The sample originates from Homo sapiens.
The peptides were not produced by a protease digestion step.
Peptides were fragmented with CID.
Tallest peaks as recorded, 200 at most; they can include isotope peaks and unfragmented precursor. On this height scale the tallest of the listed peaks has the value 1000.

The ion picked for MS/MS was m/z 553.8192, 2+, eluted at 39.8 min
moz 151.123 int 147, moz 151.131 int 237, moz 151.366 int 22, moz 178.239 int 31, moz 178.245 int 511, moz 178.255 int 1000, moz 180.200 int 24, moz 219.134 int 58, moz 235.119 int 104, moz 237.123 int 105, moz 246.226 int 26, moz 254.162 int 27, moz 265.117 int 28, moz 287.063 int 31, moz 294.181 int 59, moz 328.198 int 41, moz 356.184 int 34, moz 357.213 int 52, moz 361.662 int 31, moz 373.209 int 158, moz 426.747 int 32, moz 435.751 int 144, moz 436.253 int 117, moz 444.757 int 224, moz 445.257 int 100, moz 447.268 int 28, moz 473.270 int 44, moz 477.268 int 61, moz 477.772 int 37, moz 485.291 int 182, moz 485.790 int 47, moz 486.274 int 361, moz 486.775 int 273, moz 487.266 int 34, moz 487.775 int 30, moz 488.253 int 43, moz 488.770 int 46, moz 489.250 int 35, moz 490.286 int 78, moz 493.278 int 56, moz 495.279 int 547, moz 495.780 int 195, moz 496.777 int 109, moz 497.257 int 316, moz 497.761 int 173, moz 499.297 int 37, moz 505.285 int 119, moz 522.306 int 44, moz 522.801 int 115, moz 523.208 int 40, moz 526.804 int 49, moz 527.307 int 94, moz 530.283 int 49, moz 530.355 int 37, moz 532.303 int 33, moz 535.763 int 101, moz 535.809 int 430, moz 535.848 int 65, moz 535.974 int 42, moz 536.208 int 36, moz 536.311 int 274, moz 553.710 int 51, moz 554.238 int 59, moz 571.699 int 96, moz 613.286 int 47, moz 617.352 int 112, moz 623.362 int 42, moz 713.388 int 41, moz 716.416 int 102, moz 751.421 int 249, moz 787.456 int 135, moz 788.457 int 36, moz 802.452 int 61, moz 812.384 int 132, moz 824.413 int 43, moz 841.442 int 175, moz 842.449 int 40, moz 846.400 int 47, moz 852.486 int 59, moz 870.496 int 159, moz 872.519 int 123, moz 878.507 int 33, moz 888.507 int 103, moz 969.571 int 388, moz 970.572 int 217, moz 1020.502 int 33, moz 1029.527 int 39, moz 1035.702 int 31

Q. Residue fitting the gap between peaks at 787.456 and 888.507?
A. The gap equals 101.051 and corresponds to threonine (T), which has a residue mass of 101.048.

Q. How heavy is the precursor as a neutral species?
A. That works out to 1105.624 Da: (m/z − 1.00728) × 2.

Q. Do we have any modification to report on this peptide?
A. Nope.

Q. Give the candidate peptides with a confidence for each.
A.
1. HPRVPSLTTV - 0.99

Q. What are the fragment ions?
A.
- 219.134: y(2)
- 235.119: b(2)
- 373.209: b(3)-H2O
- 435.751: b(8)-H2O^2+
- 436.253: b(8)-H2O^2+ M+1
- 444.757: b(8)^2+
- 445.257: b(8)^2+ M+1
- 485.291: y(9)^2+
- 485.790: y(9)^2+ M+1
- 486.274: b(9)-H2O^2+
- 486.775: b(9)-H2O^2+ M+1
- 490.286: b(4)
- 495.279: b(9)^2+
- 495.780: b(9)^2+ M+1
- 617.352: y(6)
- 716.416: y(7)
- 787.456: b(7)
- 788.457: b(7) M+1
- 870.496: b(8)-H2O
- 872.519: y(8)
- 888.507: b(8)
- 969.571: y(9)
- 970.572: y(9) M+1

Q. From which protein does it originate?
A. Kinesin-like protein KIFC1 (KIFC1, Q9BW19), residues 66 to 75.

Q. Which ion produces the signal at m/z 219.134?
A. m/z 219.134 is assigned as y(2), that is, the last 2 residues (TV), charge 1+.

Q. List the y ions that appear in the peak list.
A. y2, y6, y7, y8 and y9.

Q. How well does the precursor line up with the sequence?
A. m/z (calc) = 553.8195; error = -0.5 ppm.